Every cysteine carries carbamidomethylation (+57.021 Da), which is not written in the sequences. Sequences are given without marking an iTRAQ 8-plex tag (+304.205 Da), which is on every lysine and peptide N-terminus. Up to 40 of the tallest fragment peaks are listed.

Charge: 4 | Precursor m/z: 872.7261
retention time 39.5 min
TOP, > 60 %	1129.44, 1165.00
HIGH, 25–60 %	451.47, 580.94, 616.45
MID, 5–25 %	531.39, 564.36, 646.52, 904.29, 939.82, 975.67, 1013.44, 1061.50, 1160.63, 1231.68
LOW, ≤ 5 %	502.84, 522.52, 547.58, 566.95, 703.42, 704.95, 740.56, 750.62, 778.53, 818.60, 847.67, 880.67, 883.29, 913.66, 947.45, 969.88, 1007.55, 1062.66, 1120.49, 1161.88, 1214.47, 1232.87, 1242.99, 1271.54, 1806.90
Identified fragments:
y(1) +K	451.47
y(2) +I	564.36
y(4) +DA	750.62
y(18)++	1129.44
y(19)++ +A	1165.00
y(20)++ +V	1214.47
y(21)++ +G	1242.99
y(22)++ +G	1271.54
b(4)	646.52
b(5) +G	703.42
b(6) +D	818.60
b(7) +E	947.45
b(9) +GG	1061.50
b(9)++	531.39
b(10) +V	1160.63
b(10)++	580.94
b(11) +A	1231.68
b(11)++	616.45
b(14)++ +PNI	778.53
y(18)-H2O++	1120.49
b(9) isotope	1062.66
b(11) isotope	1232.87
Interpretation: AGNVGDEGGVAPNIQTAEEALDLIVDAIK
Confidence in the match: 90%
PTMs: only the fixed ones; Molecular formula: C137[13C]14H251N39[15N]2O52; Calculated mass: 3486.8667 Da; Intensity explained: 82%; Bond coverage: 12 of 28; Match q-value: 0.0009; Peptide ends: one end was not made by the enzyme; Residues whose order the peaks leave open: A1-V4, P12-I14, Q15-V25, D26-A27

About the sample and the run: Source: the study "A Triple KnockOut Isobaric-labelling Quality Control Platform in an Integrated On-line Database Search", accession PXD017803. In terms of species, the sample is from Saccharomyces cerevisiae. The proteins had been digested by trypsin. Fragmentation was done with CID. Fragment masses are of low resolution, good to about 0.5 m/z.